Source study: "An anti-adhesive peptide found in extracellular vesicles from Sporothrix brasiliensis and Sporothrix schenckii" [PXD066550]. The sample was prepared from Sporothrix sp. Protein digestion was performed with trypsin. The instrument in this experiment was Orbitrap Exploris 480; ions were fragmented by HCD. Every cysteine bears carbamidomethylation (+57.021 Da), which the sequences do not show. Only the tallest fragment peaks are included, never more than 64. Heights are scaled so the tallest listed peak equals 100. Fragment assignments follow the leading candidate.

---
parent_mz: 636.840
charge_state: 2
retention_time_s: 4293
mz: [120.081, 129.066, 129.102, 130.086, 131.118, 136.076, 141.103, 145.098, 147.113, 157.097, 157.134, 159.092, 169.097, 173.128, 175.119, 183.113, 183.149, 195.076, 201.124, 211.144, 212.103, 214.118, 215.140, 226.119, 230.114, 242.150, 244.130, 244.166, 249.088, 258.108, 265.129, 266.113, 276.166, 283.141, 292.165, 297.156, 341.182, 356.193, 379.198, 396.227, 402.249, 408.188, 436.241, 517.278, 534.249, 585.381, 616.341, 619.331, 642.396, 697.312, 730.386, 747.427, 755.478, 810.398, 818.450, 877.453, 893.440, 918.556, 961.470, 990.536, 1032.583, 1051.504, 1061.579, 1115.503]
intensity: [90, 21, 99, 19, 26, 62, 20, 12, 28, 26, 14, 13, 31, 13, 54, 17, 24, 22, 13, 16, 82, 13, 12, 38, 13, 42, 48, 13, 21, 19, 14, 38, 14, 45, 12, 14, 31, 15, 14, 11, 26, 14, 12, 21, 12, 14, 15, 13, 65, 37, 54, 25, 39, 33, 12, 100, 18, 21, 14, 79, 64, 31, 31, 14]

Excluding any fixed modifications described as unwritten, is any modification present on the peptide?
The answer is no.

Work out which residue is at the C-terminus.
Arginine, R.

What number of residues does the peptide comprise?
11 residues in total.

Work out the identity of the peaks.
mz,ion
120.081,F immonium
175.119,y_1
195.076,b_2-NH3
212.103,b_2
265.129,b_3-H2O
266.113,b_3-NH3
283.141,b_3
379.198,b_4-NH3
396.227,b_4
402.249,y_3
517.278,y_4
616.341,y_5
730.386,y_6
877.453,y_7
990.536,y_8
1061.579,y_9

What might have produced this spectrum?
NPALFNVDNIR
How sure: 99%